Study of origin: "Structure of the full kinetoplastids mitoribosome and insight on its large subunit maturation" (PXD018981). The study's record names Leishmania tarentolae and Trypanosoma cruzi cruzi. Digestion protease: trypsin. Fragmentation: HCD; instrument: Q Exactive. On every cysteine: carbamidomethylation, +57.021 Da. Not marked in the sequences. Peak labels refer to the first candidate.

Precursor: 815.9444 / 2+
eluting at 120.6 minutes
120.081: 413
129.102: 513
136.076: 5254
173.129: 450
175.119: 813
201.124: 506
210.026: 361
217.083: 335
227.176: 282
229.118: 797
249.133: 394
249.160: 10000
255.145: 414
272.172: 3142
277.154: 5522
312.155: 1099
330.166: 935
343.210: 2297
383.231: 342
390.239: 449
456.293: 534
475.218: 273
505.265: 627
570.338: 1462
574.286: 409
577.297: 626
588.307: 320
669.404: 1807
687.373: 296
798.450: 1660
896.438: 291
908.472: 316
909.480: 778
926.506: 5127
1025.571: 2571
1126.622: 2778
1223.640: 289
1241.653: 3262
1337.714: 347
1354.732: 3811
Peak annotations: {"175.12": "y1 +R", "272.17": "y2 +P", "343.21": "y3 +A", "456.29": "y4 +L", "570.34": "y5 +N", "669.40": "y6 +V", "798.45": "y7 +E", "926.51": "y8 +Q", "1025.57": "y9 +V", "1126.62": "y10 +T", "1241.65": "y11 +D", "1354.73": "y12 +L", "277.15": "b2 +YI", "390.24": "b3 +L", "505.27": "b4 +D", "255.15": "y2-NH3", "909.48": "y8-NH3", "1223.64": "y11-H2O", "1337.71": "y12-NH3", "588.31": "b5-H2O", "687.37": "b6-H2O", "249.16": "a2", "173.13": "int. TV-CO", "201.12": "int. TV", "217.08": "int. DT", "227.18": "int. IL", "229.12": "int. LD", "312.16": "int. LDT-H2O", "330.17": "int. LDT", "136.08": "imm(Y)"}
Top candidate: YILDTVQEVNLAPR
Certainty: 99%
Mods: none
Share of listed intensity explained: 94%
Source protein: Mitochondrial RNA binding complex 1 subunit (LtaPh_3327400, A0A640KWS6)
Organism: Leishmania tarentolae
Precursor neutral mass: 1629.874 Da
Order not fixed by the main ion series: Y1-I2